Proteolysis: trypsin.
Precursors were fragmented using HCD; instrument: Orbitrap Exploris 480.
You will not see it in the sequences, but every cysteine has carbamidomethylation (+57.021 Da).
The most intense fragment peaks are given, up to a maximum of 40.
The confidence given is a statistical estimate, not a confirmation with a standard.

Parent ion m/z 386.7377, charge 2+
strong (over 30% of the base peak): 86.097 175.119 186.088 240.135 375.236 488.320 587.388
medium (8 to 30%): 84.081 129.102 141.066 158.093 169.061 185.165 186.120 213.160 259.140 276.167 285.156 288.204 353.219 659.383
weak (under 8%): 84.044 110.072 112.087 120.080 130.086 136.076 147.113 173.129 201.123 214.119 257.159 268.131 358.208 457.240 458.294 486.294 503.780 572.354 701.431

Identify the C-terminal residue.
R, that is, arginine.

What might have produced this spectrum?
ANVIVTR 99%

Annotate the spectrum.
86.097 → imm. L/I
112.087 → imm. R-NH3
158.093 → a2
169.061 → b2-NH3
173.129 → int VT-CO
175.119 → y1
185.165 → int VI-CO
186.088 → b2
201.123 → int VT
213.160 → int VI
214.119 → int NV
257.159 → a3
259.140 → y2-NH3
268.131 → b3-NH3
276.167 → y2
285.156 → b3
358.208 → y3-NH3
375.236 → y3
488.320 → y4
587.388 → y5
701.431 → y6

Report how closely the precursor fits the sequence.
Compared with the calculated m/z (386.7374), the error amounts to +0.7 ppm.

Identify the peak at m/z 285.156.
The ion b3 accounts for m/z 285.156: the first 3 residues (ANV), charge 1+.

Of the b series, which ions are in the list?
b2 and b3.

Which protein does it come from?
Succinate--CoA ligase [ADP/GDP-forming] subunit alpha, mitochondrial (101739881, A0A8R2HNR7), residues 309 to 315.